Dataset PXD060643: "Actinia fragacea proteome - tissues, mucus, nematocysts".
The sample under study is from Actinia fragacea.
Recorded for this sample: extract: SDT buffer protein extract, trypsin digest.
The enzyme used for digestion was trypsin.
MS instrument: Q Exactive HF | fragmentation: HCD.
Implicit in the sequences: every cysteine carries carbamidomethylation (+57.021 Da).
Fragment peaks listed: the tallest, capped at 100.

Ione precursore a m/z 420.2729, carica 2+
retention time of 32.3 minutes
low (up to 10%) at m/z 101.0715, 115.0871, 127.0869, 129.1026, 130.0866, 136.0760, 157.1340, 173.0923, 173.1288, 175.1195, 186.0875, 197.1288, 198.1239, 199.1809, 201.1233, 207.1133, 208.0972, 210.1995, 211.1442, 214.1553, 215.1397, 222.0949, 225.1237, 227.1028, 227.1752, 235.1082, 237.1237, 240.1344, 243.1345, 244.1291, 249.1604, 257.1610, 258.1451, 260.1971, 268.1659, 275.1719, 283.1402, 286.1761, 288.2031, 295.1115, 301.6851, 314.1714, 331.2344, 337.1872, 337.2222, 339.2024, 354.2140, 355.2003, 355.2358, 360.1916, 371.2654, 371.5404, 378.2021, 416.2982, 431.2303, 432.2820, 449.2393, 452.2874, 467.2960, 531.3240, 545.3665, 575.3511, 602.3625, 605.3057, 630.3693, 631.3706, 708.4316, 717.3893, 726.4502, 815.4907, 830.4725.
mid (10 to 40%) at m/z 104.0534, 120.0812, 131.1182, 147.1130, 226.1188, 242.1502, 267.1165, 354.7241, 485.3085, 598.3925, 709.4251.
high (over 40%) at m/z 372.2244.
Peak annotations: 147.1130 [y1 +K]; 372.2244 [y4 +GPA]; 485.3085 [y5 +I]; 598.3925 [y6 +I]; 726.4502 [y8 +AG]; 242.1502 [b3 +LAG]; 355.2358 [b4 +I]; 129.1026 [y1-H2O]; 130.0866 [y1-NH3]; 201.1233 [y2-NH3]; 354.2140 [y4-H2O]; 355.2003 [y4-NH3]; 709.4251 [y8-NH3]; 337.2222 [b4-H2O]; 157.1340 [a2]; 214.1553 [a3]; 199.1809 [int(II-CO)]; 226.1188 [int(GPA)]; 227.1752 [int(II)]; 268.1659 [int(IGP)]; 339.2024 [int(IGPA)]
Call: LAGIIGPAK
Posterior probability: 0.75
Other candidates: LAGIIPGAK (prob. 0.20)
Two adjacent residues could be the other way round.